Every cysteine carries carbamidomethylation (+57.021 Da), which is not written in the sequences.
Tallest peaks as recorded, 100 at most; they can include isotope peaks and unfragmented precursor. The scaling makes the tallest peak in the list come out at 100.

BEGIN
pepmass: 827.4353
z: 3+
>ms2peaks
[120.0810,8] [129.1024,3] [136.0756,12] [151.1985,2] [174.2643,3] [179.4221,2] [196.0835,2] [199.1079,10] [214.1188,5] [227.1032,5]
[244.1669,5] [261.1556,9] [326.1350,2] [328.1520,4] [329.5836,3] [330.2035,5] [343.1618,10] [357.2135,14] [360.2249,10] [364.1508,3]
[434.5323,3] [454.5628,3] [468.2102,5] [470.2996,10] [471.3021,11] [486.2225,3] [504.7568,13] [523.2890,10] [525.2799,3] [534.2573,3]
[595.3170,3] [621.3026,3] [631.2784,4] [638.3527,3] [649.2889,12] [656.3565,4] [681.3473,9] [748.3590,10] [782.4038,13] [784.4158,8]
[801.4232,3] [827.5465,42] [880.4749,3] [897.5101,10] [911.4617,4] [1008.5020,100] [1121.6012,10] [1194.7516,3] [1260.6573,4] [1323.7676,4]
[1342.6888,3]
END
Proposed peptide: VNEVTIQLYEAVIPETSAYVNK
P(correct): 99%
Mods: none; Theoretical neutral mass: 2479.2846 Da; Organism: Trichoplusia ni; Neutral mass: 2479.284 Da; Order not fixed by the main ion series: V1-N2, V4-I6, Y9-A11, S17-A18, N21-K22
Ion assignments:
129.1024 → y1-H2O+
136.0756 → immonium Y
199.1079 → int PE-CO
214.1188 → b2+
227.1032 → int PE
261.1556 → y2+
326.1350 → b3-NH3+
328.1520 → int PET
343.1618 → b3+
360.2249 → y3+
364.1508 → int YEA
486.2225 → int PETSA
504.7568 → y9++
523.2890 → y4+
534.2573 → int QLYE
638.3527 → b6-H2O+
649.2889 → int PETSAY
656.3565 → b6+
681.3473 → y6+
782.4038 → y7+
784.4158 → b7+
880.4749 → b8-NH3+
897.5101 → b8+
911.4617 → y8+
1008.5020 → y9+
1121.6012 → y10+
1260.6573 → b11+
1342.6888 → b12-NH3+

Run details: The study's record names Spodoptera frugiperda and Trichoplusia ni. Conditions of this sample: strain: High Five; material: cells; extract: tryptic peptides, high pH reversed-phase prefractionated; method: MaxQuant Andromeda peak list, HCD FTMS. Digested with trypsin. Multiply charged fragments may be listed at their singly charged m/z, since the data were charge-deconvoluted.